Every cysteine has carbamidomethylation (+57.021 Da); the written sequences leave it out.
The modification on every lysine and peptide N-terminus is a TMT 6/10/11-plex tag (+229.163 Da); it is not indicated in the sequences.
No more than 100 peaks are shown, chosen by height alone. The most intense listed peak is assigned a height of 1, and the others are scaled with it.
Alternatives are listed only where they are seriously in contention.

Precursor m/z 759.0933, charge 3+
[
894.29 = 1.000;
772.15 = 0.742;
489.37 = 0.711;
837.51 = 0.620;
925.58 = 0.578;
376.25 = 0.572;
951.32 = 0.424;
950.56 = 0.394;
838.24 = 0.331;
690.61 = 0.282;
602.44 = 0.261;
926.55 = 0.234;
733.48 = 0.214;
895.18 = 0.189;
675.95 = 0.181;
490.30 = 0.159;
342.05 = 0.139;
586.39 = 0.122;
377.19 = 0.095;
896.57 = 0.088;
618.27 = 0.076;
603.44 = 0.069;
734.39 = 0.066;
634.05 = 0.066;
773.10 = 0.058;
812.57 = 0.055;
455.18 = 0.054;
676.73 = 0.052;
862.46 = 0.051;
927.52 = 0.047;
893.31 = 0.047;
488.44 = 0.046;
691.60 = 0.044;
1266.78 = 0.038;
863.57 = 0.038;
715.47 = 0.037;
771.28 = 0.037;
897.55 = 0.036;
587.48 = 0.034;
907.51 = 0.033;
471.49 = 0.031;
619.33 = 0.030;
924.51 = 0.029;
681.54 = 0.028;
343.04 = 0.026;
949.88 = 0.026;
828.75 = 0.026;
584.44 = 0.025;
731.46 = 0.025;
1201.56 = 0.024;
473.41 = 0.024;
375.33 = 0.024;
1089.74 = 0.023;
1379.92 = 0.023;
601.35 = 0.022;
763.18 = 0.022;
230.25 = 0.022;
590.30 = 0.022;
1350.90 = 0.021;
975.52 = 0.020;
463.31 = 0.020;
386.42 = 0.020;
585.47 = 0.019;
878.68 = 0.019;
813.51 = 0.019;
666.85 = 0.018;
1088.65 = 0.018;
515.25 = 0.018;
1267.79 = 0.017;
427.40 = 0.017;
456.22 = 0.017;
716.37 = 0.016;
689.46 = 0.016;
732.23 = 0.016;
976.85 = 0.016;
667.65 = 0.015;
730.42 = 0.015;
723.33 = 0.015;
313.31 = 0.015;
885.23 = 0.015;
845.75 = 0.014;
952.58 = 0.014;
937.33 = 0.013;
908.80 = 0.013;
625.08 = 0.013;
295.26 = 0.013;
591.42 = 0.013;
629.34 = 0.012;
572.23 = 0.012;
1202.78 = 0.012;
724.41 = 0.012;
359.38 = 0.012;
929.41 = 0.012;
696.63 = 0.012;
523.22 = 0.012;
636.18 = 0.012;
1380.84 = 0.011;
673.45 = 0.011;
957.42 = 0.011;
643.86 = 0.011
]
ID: N(deam)GLAPEIPEDLYMLIK
Assignment confidence: 95%
Not ruled out: none
Modifications: deamidation on N1; Molecular formula: C99[13C]8H173N19[15N]2O30S; Precursor mass error: -0.3 ppm; From protein: Small ribosomal subunit protein uS15 N-terminal domain-containing protein (PECAL_6P09610, A0A8J2T1K0); Position in protein: 78-93; Organism: Pelagomonas calceolata; Stretches of unproven order: N1-A4, P5-E6, P8-D10
Assigned peaks: 376.25 y1 | 377.19 y1 iso1 | 489.37 y2 | 490.30 y2 iso1 | 584.44 y3-H2O | 586.39 b4 | 587.48 b4 iso1 | 602.44 y3 | 603.44 y3 iso1 | 634.05 b10^2 | 675.95 y9^2 | 681.54 b11-H2O^2 | 690.61 b11^2 | 715.47 y4-H2O | 716.37 y4-H2O iso1 | 733.48 y4 | 734.39 y4 iso1 | 772.15 b12^2 | 812.57 b6 | 813.51 b6 iso1 | 837.51 b13^2 | 894.29 b14^2 | 896.57 y5 | 907.51 b7-H2O | 925.58 b7 | 926.55 b7 iso1 | 950.56 b15^2 | 1266.78 b10 | 1267.79 b10 iso1 | 1350.90 y9

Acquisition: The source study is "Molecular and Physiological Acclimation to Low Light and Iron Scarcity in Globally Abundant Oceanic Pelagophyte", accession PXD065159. Organism: Pelagomonas calceolata. Conditions of this sample: strain: CCMP1756; material: cells; medium: Aquil synthetic seawater; mixed conditions: iron replete, deplete and resupply at high and low light, day and night, plus pooled reference; fraction: 9. The digesting enzyme was trypsin. MS instrument: LTQ Orbitrap Velos | fragmentation: CID. Fragment m/z values are accurate only to about 0.5.